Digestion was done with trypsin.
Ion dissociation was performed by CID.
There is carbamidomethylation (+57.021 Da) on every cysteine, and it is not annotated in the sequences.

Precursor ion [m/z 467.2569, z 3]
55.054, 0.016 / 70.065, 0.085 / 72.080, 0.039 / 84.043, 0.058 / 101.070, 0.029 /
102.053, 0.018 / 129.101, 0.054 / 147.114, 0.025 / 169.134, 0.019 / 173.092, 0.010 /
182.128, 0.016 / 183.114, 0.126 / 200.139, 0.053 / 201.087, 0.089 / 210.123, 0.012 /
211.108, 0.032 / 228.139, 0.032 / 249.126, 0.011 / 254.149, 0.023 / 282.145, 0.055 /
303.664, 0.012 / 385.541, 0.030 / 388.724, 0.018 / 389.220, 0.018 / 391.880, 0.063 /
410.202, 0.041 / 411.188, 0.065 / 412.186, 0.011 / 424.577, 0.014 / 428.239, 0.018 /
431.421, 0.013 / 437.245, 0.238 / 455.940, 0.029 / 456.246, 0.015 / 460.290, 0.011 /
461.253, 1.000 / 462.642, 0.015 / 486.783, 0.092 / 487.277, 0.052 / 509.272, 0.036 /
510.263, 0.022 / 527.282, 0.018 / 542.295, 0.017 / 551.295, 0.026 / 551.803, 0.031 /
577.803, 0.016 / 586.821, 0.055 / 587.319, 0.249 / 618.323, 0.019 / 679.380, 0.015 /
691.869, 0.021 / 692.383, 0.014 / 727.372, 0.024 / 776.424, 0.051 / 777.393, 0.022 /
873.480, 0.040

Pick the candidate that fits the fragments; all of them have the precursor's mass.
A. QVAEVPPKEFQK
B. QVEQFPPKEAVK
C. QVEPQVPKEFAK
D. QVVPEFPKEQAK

Chosen: A (QVAEVPPKEFQK).

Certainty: 99%
Annotated peaks: 70.07 imm(P); 72.08 imm(V); 84.04 imm(E-H2O); 101.07 a1; 129.10 y1-H2O; 147.11 y1; 173.09 int. AE-CO; 200.14 a2; 201.09 int. AE; 210.12 b2-H2O; 211.11 b2-NH3; 282.15 b3-NH3; 388.72 y6 2+; 410.20 b4-H2O; 411.19 b4-NH3; 428.24 y7-H2O 2+; 437.25 y7 2+; 461.25 parent-H2O 3+; 486.78 y8 2+; 509.27 b5-H2O; 510.26 b5-NH3; 527.28 b5; 542.30 y9-H2O 2+; 551.30 y9 2+; 577.80 y10-H2O 2+; 586.82 y10 2+; 618.32 b11-H2O 2+; 679.38 y5; 776.42 y6; 873.48 y7